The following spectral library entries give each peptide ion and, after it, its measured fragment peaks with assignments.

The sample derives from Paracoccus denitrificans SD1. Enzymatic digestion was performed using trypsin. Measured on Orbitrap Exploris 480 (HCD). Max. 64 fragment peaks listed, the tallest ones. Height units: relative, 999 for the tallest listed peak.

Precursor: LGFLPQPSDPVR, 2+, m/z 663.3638
(97.365 | 43)
(99.489 | 18)
(99.497 | 53)
(101.072 | 48) <imm Q>
(102.055 | 21)
(110.072 | 60)
(115.087 | 37)
(120.081 | 661) <imm F>
(129.102 | 33)
(136.076 | 89)
(143.118 | 27) <a2>
(147.113 | 20)
(155.082 | 19)
(159.092 | 19)
(171.113 | 77) <b2>
(173.129 | 23)
(175.119 | 102) <y1>
(186.088 | 19)
(198.123 | 51) <internal PQ-CO>
(201.087 | 19)
(201.123 | 23)
(205.097 | 23) <internal GF>
(223.107 | 28)
(226.119 | 214) <internal PQ>
(233.092 | 22)
(233.165 | 33)
(251.102 | 42)
(272.172 | 21)
(273.160 | 84)
(318.181 | 557) <b3>
(338.699 | 26)
(346.176 | 20)
(371.240 | 304) <y3>
(403.271 | 130) <a4>
(408.236 | 19)
(409.230 | 45)
(431.267 | 39) <b4>
(435.237 | 28)
(439.721 | 29) <y8-NH3^2+>
(448.234 | 161) <y8^2+>
(504.779 | 27) <y9^2+>
(506.271 | 93)
(525.230 | 42) <internal PQPSD>
(579.334 | 22)
(621.302 | 23)
(670.351 | 394) <y6>
(676.390 | 121)
(716.439 | 31)
(720.364 | 32)
(776.409 | 28)
(778.423 | 212)
(781.387 | 21) <y7-NH3>
(798.411 | 47) <y7>
(819.432 | 30)
(829.516 | 23)
(865.423 | 21)
(888.424 | 44)
(895.462 | 999) <y8>
(906.484 | 19)
(963.505 | 87)
(1008.550 | 36) <y9>
(1040.469 | 19)
(1076.582 | 29)
(1163.617 | 19)
Confidence: very high